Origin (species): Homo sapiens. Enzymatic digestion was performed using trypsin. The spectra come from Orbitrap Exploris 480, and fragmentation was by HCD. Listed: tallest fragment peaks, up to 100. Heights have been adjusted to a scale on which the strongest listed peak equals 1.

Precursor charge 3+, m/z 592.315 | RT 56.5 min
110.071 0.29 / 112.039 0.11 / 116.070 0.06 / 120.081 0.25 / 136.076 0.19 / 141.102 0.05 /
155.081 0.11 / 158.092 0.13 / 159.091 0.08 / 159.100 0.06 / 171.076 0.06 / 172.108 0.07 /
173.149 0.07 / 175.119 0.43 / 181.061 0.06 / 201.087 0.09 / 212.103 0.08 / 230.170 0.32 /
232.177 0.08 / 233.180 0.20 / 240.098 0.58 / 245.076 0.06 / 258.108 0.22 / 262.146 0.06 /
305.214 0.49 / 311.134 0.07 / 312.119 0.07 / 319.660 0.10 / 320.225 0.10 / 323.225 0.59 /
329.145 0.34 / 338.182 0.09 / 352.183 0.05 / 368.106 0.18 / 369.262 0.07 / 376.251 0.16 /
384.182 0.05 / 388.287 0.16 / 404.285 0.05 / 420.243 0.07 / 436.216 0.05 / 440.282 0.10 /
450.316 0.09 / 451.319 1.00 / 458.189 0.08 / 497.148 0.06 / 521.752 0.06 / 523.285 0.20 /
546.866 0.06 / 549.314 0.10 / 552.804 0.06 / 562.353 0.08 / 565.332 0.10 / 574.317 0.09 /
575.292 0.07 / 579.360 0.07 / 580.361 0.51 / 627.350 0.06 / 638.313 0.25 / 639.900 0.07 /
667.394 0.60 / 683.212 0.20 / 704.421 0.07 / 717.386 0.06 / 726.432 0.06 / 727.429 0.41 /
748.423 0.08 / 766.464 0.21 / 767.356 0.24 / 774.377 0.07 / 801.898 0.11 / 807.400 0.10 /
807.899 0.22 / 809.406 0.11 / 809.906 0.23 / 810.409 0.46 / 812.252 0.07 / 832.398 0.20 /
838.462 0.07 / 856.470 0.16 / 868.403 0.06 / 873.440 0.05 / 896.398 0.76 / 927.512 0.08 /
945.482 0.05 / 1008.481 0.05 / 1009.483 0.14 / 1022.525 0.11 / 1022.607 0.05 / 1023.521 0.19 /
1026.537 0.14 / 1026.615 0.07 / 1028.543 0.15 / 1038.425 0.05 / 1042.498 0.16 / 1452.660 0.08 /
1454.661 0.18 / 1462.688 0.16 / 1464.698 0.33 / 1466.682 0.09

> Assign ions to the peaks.
451.319 [y(1)], 580.361 [y(2)], 667.394 [y(3)], 766.464 [y(4)], 376.251 [b(1)], 523.285 [b(2)], 638.313 [b(3)], 767.356 [b(4)], 896.398 [b(5)], 1009.483 [b(6)], 562.353 [y(2)-H2O], 574.317 [b(3)-CH4SO], 832.398 [b(5)-CH4SO], 945.482 [b(6)-CH4SO], 868.403 [a(5)], 305.214 [intact tag]

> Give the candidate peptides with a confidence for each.
#1 [TMTpro]-AM[Oxidation]DEEIVSEK[TMTpro] (confidence 0.99)

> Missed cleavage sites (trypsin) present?
Zero.